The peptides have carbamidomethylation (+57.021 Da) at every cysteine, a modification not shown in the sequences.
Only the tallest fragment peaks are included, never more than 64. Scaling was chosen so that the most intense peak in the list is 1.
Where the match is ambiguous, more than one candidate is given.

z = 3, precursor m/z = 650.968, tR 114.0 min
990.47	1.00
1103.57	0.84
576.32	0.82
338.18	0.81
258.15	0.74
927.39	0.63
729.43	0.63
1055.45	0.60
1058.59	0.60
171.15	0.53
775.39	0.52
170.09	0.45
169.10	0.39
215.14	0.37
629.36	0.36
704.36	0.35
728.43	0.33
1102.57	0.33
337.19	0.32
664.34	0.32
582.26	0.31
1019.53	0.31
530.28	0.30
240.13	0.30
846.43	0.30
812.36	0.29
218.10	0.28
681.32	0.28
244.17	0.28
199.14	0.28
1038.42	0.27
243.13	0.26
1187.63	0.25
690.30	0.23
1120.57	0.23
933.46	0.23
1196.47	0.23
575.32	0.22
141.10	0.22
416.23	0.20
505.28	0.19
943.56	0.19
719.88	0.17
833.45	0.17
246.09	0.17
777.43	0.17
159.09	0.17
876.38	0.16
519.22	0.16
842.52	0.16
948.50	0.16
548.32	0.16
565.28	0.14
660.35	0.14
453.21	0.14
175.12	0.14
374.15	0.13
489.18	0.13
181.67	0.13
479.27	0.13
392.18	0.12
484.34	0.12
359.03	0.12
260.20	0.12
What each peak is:
- y1+ +R, 175.12
- y4+ +PSG, 416.23
- y6+ +CN, 690.30
- y7+ +W, 876.38
- b7+, 565.28
- immonium W, 159.09
Suggested sequence: NGAGPAPDAPLNWCNPSGR 90%
Calculated monoisotopic mass: 1949.8802 Da; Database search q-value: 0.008; Taxon: Mycobacterium tuberculosis; Precursor neutral mass: 1949.882 Da; Order not fixed by the main ion series: N1-P7, D8-N12, C14-N15, P16-G18
Probable co-eluting peptide: NMQDMVEDYR, charge 2, m/z 650.77; its peaks: b2+ 246.09, y2+ 338.18, b3+ 374.15, y3+ 453.21, b4+ 489.18, y4+ 582.26, y5+ 681.32, y6+ 812.36, y7+ 927.39, y8+ 1055.45

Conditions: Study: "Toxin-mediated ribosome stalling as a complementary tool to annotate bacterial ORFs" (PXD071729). Sample source (organism): Mycobacterium tuberculosis H37Rv. Digestion protease: trypsin. The instrument was Orbitrap Eclipse.